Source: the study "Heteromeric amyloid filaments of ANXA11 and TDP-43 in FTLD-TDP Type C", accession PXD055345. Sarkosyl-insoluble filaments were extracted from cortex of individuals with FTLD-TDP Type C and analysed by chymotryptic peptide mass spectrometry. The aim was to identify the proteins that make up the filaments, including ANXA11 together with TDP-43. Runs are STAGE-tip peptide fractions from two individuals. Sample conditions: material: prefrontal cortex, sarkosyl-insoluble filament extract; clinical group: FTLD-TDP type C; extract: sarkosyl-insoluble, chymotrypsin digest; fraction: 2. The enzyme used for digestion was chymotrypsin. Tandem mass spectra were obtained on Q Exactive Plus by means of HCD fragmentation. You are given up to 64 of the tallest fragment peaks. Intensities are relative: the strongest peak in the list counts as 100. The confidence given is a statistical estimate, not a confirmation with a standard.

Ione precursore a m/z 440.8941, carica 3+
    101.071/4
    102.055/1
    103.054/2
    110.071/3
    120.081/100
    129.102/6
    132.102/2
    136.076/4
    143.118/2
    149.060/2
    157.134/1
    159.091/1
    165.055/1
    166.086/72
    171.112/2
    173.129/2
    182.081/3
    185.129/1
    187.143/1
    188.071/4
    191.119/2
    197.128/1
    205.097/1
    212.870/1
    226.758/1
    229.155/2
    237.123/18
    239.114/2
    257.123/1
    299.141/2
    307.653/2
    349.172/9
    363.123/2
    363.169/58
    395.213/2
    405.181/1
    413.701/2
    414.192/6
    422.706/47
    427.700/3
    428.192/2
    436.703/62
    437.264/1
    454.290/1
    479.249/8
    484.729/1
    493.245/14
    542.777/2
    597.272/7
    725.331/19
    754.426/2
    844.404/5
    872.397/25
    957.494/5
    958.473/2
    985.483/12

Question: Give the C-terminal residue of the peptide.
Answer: F, phenylalanine.

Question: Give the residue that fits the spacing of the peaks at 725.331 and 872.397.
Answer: The gap equals 147.066 and corresponds to phenylalanine (F), which has a residue mass of 147.068.

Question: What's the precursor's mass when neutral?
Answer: 1319.660 Da; that is (m/z − 1.00728) times 3.

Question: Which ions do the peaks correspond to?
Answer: y1+ +F 166.086; y2+ +A 237.123; b3+ +RTH 395.213; b5+ +SD 597.272; b5++ 299.141; b6+ +Q 725.331; b6++ 363.169; b7+ +F 872.397; b7++ 436.703; b8+ +L 985.483; b8++ 493.245; b9++ +V 542.777; b7-H2O++ 427.700; b7-NH3++ 428.192; b8-NH3++ 484.729; a7+ 844.404; a8+ 957.494; int. VA-CO 143.118; int. VA 171.112; int. TH 239.114; imm. Q 101.071; imm. H 110.071; imm. F 120.081

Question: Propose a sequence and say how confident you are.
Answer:
  RTHSDQFLVAF (prob. 0.99)

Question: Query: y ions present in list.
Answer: y1 and y2.